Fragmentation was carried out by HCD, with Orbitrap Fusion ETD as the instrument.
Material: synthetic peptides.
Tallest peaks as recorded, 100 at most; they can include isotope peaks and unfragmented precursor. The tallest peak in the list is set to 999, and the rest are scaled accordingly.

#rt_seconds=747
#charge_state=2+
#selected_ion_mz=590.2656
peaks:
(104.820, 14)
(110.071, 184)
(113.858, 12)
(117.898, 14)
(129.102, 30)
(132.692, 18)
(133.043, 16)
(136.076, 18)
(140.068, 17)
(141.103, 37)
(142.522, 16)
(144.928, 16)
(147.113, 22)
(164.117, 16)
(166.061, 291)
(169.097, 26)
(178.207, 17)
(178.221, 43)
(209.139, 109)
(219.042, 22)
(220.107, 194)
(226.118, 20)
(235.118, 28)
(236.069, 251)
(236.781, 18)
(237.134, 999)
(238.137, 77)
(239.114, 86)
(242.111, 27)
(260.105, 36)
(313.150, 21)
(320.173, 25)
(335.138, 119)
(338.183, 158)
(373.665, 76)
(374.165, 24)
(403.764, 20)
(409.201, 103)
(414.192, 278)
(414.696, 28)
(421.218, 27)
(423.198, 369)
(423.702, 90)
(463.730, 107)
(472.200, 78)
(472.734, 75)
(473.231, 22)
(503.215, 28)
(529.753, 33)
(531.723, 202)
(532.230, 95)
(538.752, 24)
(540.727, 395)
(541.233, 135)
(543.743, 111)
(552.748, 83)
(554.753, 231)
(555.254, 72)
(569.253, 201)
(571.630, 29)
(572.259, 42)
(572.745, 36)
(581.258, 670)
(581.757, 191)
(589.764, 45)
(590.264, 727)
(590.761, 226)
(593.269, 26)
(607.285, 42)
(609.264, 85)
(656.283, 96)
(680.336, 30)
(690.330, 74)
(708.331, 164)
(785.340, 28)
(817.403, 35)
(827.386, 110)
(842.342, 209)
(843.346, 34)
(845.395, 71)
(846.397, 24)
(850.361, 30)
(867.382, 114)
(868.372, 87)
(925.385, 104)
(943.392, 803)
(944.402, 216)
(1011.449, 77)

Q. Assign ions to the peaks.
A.
| m/z | ion |
|---|---|
| 236.07 | y2 +C[Carbamidomethyl]G |
| 335.14 | y3 +V |
| 472.20 | y4 +H |
| 569.25 | y5 +P |
| 656.28 | y6 +S |
| 842.34 | y8 +GE |
| 943.39 | y9 +T |
| 540.73 | y10^2+ +H |
| 237.13 | b2 +VH |
| 338.18 | b3 +T |
| 708.33 | b7 |
| 845.40 | b8 +H |
| 423.20 | b8^2+ |
| 472.73 | b9^2+ +V |
| 552.75 | b10^2+ +C[Carbamidomethyl] |
| 925.39 | y9-H2O |
| 531.72 | y10-H2O^2+ |
| 320.17 | b3-H2O |
| 593.27 | b6-H2O |
| 690.33 | b7-H2O |
| 827.39 | b8-H2O |
| 414.19 | b8-H2O^2+ |
| 463.73 | b9-H2O^2+ |
| 543.74 | b10-H2O^2+ |
| 209.14 | a2 |
| 680.34 | a7 |
| 817.40 | a8 |
| 581.26 | prec-H2O^2+ |
| 590.26 | prec^2+ |
| 235.12 | int PH |
| 239.11 | int HT |
| 260.11 | int VC[Carbamidomethyl] |
| 421.22 | int SPHV |
| 110.07 | Imm-H |
| 133.04 | Imm-C(cam) |
| 238.14 | b2 isotope |
| 414.70 | b8-H2O^2+ isotope |
| 423.70 | b8^2+ isotope |
| 473.23 | b9^2+ isotope |
| 532.23 | y10-H2O^2+ isotope |
| 541.23 | y10^2+ isotope |
| 581.76 | prec-H2O^2+ isotope |
| 590.76 | prec^2+ isotope |
| 843.35 | y8 isotope |
| 846.40 | b8 isotope |
| 944.40 | y9 isotope |

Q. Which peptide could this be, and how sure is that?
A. VHTGESPHVC[Carbamidomethyl]G (near certain, 99%)

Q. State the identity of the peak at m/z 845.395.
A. At m/z 845.395 the ion is b8, which denotes the first 8 residues (VHTGESPH), charge 1+.

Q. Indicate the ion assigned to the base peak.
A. You are looking at b2 at m/z 237.134, which corresponds to the first 2 residues (VH), charge 1+.